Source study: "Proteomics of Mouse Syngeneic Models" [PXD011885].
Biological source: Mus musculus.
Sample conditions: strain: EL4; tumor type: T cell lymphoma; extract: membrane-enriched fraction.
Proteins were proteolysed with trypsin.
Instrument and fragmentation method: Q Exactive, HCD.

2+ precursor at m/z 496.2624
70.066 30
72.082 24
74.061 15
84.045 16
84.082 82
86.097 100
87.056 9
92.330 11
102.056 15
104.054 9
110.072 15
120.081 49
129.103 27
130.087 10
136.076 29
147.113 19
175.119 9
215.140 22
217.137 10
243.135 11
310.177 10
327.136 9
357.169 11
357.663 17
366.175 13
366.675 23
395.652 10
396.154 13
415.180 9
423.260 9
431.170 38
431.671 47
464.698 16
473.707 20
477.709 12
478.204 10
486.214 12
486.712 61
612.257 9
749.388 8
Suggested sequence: LEYYLYK (0.95)
Modified residues: none | Calculated monoisotopic mass: 990.5062 Da | Explained intensity: 41% | Backbone bonds with an ion: 4 of 6 | From protein: Transmembrane protein 135 (Tmem135, Q9CYV5) | Protein positions: 57-63 | Species: Mus musculus | Measured neutral mass: 990.510 Da
Fragment matches:
86.10  immonium L/I
84.08  immonium K-17
136.08  immonium Y
129.10  y1-18
215.14  a2
147.11  y1
84.05  immonium E-18
102.06  immonium E
243.14  b2
130.09  y1-17
310.18  y2
423.26  y3
749.39  y5